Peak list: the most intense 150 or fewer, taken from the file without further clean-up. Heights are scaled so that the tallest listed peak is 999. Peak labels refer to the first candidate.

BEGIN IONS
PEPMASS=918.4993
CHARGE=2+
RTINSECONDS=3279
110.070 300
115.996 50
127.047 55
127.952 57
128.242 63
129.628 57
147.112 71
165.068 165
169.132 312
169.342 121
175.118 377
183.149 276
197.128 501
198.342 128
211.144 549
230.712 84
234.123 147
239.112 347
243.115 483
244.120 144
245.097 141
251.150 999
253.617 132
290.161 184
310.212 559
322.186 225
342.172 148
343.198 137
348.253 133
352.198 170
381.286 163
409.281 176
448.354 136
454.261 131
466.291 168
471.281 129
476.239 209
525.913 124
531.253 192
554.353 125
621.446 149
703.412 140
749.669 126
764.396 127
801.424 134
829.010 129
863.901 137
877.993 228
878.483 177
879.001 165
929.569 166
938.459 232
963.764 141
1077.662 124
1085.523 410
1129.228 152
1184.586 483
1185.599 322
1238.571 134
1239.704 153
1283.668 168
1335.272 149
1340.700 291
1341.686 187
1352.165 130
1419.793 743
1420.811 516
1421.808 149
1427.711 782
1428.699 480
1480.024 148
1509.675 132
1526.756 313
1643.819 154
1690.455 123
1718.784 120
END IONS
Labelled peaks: 175.118: y1 +R; 476.239: y4 +TAE; 938.459: y8; 1085.523: y9 +F; 1184.586: y10 +V; 1283.668: y11 +V; 1340.700: y12 +G; 1427.711: y13 +S; 1526.756: y14 +V; 197.128: b2 +VP; 310.212: b3 +L; 409.281: b4 +V; 169.132: a2; 381.286: a4; 343.198: int. VSGV; 454.261: int. PLVSG; 1185.599: y10 13C
Matches:
1) VPLVSGVVFFSVETAER, firm, 99%
Elemental formula: C85H134N20O25
Calculated monoisotopic mass: 1834.9829 Da
Precursor error: +0.6 ppm
Stretches of unproven order: V1-P2, F10-E13, T14-E16

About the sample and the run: The sample: run type: standard. The fragments were produced by HCD. No biological sample was used; the peptides were synthesised.